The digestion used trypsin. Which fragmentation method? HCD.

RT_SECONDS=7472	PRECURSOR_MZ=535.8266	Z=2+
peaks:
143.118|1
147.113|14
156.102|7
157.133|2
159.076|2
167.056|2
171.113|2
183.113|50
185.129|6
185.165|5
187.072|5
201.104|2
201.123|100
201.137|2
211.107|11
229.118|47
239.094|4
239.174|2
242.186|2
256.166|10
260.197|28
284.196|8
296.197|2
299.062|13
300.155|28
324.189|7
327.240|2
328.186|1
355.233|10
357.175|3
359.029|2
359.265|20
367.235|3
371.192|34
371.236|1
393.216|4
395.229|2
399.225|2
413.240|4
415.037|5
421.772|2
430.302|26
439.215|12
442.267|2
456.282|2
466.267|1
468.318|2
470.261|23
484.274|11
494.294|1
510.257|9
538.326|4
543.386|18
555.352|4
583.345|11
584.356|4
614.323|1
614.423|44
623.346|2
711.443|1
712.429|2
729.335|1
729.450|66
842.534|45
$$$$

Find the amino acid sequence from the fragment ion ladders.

The precursor ion (m/z 535.8266, charge 2+) has a neutral mass of 1069.639 Da.

The y ladder begins at 19.018 (water plus a proton) and is read from the C-terminus:
y1 147.113: +128.095 = K
y2 260.197: +113.084 = L/I
y3 359.265: +99.068 = V
y4 430.302: +71.037 = A
y5 543.386: +113.084 = L/I
y6 614.423: +71.037 = A
y7 729.450: +115.027 = D
y8 842.534: +113.084 = L/I
Difference between MH+ and the last y ion: 228.11 = maybe D + L/I, or E + V, or M + P; order not shown

Sequence with mass gaps: [228.11]LDALAVLK. L is written for L/I.

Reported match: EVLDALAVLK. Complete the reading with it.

Gap 228.11 -> EV (228.111)
Whole peptide: calculated 1069.638 Da, measured 1069.639.

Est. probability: 99%
Assigned peaks:
* 147.113 = y1
* 260.197 = y2
* 359.265 = y3
* 430.302 = y4
* 543.386 = y5
* 614.423 = y6
* 729.450 = y7
* 842.534 = y8
* 421.772 = y8²⁺
* 229.118 = b2
* 242.186 = y2-H2O
* 711.443 = y7-H2O
* 712.429 = y7-NH3
* 211.107 = b2-H2O
* 324.189 = b3-H2O
* 439.215 = b4-H2O
* 510.257 = b5-H2O
* 201.123 = a2
* 143.118 = AV-CO internal
* 157.133 = AL-CO internal
* 159.076 = DA-CO internal
* 171.113 = AV internal
* 185.129 = AL internal
* 187.072 = DA internal
* 256.166 = ALA internal
* 284.196 = LAV internal
* 300.155 = LDA internal
* 328.186 = VLD internal
* 355.233 = ALAV internal
* 371.192 = DALA internal
* 399.225 = VLDA internal
* 413.240 = LDAL internal